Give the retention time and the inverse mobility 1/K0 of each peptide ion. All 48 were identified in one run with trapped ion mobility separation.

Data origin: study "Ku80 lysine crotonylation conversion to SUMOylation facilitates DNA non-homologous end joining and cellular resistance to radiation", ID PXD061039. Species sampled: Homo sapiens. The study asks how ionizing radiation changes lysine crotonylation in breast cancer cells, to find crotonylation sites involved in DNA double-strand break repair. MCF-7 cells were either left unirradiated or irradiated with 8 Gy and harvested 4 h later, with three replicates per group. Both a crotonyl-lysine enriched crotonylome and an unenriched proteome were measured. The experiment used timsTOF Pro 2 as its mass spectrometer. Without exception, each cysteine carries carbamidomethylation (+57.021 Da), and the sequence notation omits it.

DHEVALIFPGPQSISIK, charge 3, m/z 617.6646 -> 1/K0 0.849, RT 63.4 min
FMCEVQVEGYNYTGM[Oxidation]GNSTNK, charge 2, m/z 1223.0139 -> 1/K0 1.251, RT 38.4 min
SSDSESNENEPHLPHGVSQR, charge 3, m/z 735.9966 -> 1/K0 0.904, RT 8.5 min
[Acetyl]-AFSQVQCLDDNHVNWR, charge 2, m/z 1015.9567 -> 1/K0 1.198, RT 53.2 min
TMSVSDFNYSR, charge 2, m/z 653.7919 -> 1/K0 0.950, RT 28.0 min
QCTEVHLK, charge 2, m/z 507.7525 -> 1/K0 0.864, RT 0.2 min
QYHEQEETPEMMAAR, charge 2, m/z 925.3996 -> 1/K0 1.107, RT 13.2 min
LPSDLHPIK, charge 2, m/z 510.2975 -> 1/K0 0.869, RT 14.0 min
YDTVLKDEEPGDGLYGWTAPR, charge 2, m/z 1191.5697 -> 1/K0 1.265, RT 51.1 min
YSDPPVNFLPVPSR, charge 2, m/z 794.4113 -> 1/K0 1.049, RT 56.6 min
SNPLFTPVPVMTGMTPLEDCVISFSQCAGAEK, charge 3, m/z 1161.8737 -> 1/K0 1.114, RT 85.8 min
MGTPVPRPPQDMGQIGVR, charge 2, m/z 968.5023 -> 1/K0 1.174, RT 35.3 min
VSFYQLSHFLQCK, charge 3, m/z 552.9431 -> 1/K0 0.849, RT 58.1 min
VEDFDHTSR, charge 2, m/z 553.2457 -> 1/K0 0.885, RT 4.0 min
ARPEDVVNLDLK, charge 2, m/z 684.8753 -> 1/K0 1.004, RT 30.9 min
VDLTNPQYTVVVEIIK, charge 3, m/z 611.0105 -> 1/K0 0.910, RT 73.1 min
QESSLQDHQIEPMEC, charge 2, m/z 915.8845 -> 1/K0 1.088, RT 24.8 min
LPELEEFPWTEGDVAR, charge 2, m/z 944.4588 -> 1/K0 1.153, RT 70.0 min
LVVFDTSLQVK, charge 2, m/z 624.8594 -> 1/K0 0.960, RT 51.7 min
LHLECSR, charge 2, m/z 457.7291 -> 1/K0 0.821, RT 2.6 min
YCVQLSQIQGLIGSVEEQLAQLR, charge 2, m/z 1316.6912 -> 1/K0 1.352, RT 88.6 min
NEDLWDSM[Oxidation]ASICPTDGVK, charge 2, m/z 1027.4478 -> 1/K0 1.186, RT 63.9 min
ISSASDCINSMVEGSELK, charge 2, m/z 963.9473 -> 1/K0 1.150, RT 44.6 min
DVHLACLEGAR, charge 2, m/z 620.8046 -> 1/K0 0.933, RT 21.7 min
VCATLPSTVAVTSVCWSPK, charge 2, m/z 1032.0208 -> 1/K0 1.261, RT 58.2 min
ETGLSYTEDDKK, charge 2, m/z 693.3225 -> 1/K0 0.971, RT 6.7 min
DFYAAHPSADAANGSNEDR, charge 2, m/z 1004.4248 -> 1/K0 1.152, RT 13.1 min
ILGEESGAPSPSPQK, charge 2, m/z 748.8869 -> 1/K0 1.007, RT 14.9 min
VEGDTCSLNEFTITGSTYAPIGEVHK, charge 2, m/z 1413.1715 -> 1/K0 1.350, RT 55.4 min
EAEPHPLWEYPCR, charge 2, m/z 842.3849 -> 1/K0 1.068, RT 31.3 min
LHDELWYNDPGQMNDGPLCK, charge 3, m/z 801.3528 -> 1/K0 0.941, RT 45.2 min
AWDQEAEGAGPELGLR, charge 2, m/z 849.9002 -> 1/K0 1.074, RT 40.9 min
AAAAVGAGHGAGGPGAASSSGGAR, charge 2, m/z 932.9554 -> 1/K0 1.183, RT 5.4 min
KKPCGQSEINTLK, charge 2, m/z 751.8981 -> 1/K0 1.003, RT 2.9 min
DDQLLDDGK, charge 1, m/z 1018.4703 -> 1/K0 1.156, RT 13.5 min
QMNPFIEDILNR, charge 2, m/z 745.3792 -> 1/K0 1.015, RT 68.6 min
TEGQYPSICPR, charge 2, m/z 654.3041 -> 1/K0 0.957, RT 16.7 min
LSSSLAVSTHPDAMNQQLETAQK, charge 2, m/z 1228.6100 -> 1/K0 1.331, RT 30.7 min
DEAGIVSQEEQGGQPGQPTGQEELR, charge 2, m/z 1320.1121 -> 1/K0 1.298, RT 29.8 min
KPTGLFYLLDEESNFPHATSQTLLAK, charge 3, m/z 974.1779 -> 1/K0 1.067, RT 71.0 min
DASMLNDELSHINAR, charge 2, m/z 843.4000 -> 1/K0 1.087, RT 40.4 min
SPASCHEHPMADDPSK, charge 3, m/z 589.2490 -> 1/K0 0.885, RT 3.7 min
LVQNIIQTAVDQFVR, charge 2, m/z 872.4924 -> 1/K0 1.118, RT 81.2 min
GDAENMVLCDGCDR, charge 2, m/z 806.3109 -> 1/K0 1.032, RT 22.6 min
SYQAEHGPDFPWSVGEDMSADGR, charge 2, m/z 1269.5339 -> 1/K0 1.301, RT 50.8 min
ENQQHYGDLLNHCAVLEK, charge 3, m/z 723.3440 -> 1/K0 0.974, RT 27.5 min
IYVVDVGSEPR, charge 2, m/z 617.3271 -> 1/K0 0.962, RT 29.8 min
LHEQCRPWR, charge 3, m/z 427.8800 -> 1/K0 0.762, RT 4.3 min